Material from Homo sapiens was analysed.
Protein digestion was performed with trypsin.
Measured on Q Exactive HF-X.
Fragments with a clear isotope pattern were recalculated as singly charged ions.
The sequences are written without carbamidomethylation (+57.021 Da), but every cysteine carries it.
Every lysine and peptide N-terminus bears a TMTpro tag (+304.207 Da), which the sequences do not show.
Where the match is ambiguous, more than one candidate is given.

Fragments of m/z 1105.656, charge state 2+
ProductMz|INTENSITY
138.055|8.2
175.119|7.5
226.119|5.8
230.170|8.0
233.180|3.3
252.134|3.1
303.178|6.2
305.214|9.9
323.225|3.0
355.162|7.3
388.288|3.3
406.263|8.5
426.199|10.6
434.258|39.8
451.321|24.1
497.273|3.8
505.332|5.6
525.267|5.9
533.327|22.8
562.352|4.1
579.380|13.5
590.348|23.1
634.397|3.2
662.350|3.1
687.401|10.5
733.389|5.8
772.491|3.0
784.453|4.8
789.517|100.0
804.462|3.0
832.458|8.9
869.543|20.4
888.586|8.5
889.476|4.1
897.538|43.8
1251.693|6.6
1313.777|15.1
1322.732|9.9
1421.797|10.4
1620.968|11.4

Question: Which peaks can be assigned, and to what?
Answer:
mz,ion
451.321,y1 +K
579.380,y2 +Q
789.517,y4 +PL
888.586,y5 +V
1313.777,y9
1620.968,y12 +PPL
434.258,b1 +E
533.327,b2 +V
590.348,b3 +G
687.401,b4 +P
784.453,b5 +P
897.538,b6 +L
1251.693,b9 +PQE
1322.732,b10 +A
1421.797,b11 +V
772.491,y4-NH3
406.263,a1
505.332,a2
562.352,a3
869.543,a6
226.119,int. PQ
252.134,int. GPP
355.162,int. PQE
426.199,int. PQEA
525.267,int. PQEAV
662.350,int. PPLPQE
305.214,intact tag

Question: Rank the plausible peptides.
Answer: EVGPPLPQEAVPLQK
Confidence: 99%
Also possible: -

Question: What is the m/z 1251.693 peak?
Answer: m/z 1251.693 is identified as b9, representing the first 9 residues (EVGPPLPQE), charge 1+.